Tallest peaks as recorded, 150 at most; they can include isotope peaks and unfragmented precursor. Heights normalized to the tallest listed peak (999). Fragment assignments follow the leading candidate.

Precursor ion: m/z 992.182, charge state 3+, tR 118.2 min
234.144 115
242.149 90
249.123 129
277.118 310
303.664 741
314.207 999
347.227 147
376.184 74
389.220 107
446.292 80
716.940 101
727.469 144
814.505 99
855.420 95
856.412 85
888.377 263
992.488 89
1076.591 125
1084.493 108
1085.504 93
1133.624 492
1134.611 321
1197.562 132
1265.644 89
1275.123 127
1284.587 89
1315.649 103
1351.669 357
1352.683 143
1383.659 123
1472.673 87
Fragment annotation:
- 234.144: y2+
- 314.207: b3+
- 347.227: y3+
- 446.292: y4+
- 727.469: y7+
- 814.505: y8+
- 1076.591: y10+
- 1133.624: y11+
- 1265.644: y24-H2O++
- 1351.669: y13+
- 1352.683: y13+ 13C
Call: TVILPMSEKGEEPVISMGFDSPLAVLSK
Est. probability: 90%
Alternatives: none close
PTMs: none | Elemental formula: C133H220N30O42S2 | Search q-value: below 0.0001 | Stretches of unproven order: T1-I3, L4-I15, S16-M17, F19-D20, P22-A24, S27-K28

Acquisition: The origin of the sample is Streptococcus mutans serotype C. Sample details: material: cytoplasmic membrane; medium: Terleckyj defined medium; genotype: wild type. The enzyme used for digestion was trypsin. Acquisition was done on Q Exactive HF.